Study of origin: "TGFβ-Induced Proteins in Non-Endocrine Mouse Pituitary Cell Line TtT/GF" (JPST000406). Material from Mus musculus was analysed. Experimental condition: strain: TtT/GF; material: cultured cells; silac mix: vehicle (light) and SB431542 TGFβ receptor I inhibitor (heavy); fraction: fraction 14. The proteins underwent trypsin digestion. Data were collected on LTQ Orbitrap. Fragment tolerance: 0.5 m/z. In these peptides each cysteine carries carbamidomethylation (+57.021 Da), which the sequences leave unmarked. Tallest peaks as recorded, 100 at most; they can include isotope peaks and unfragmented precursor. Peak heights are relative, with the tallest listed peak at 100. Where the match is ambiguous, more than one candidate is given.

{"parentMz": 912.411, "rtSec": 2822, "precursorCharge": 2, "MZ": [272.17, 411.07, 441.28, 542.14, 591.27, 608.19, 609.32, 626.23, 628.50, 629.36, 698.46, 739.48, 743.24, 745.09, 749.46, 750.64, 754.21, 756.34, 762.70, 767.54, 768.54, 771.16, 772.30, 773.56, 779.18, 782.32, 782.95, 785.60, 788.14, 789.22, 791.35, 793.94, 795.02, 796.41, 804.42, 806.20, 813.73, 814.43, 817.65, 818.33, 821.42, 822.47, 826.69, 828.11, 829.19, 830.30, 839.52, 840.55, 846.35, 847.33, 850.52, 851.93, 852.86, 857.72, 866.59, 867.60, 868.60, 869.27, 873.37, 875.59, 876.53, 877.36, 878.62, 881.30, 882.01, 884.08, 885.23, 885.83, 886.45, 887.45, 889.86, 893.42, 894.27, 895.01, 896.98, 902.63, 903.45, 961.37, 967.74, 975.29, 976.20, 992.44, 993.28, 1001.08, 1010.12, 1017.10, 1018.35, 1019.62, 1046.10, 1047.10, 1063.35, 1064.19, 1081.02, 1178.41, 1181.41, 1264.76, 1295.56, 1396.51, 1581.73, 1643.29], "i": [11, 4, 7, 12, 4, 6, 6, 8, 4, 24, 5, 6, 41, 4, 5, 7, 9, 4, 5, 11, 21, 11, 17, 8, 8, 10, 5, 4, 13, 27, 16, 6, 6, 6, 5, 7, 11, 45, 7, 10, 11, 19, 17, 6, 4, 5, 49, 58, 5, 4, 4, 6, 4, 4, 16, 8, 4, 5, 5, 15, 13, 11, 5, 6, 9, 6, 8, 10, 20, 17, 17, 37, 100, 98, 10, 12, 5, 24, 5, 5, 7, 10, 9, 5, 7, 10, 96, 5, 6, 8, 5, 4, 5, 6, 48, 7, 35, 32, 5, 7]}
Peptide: GNAGQTNYGFANSTMER[Label:13C(6)]
P(correct): 0.99
Modifications: a heavy SILAC label on R17
Formula: C68[13C]6H112N24O28S
Calculated mass: 1822.8000 Da
Intensity explained: 33%
Bonds covered: 11 of 16
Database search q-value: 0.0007
Source protein: Fatty acid synthase (Fasn, P19096)
Protein positions: 2020-2036
Protein's organism: Mus musculus
Measured neutral mass: 1822.807 Da
Peak identities: 1018.35 y9, 1181.41 y10, 814.43 y7, 743.24 y6, 1295.56 y11, 1396.51 y12, 789.22 b8-NH3, 961.37 y8, 629.36 y5, 791.35 y14^2, 542.14 y4, 782.32 y14-H2O^2, 626.23 b7-NH3, 441.28 y3, 806.20 b8, 1178.41 b12-NH3, 846.35 b9-NH3, 1063.35 b11-H2O, 1581.73 y14, 591.27 y10^2, 1064.19 b11-H2O 13C, 411.07 b5-NH3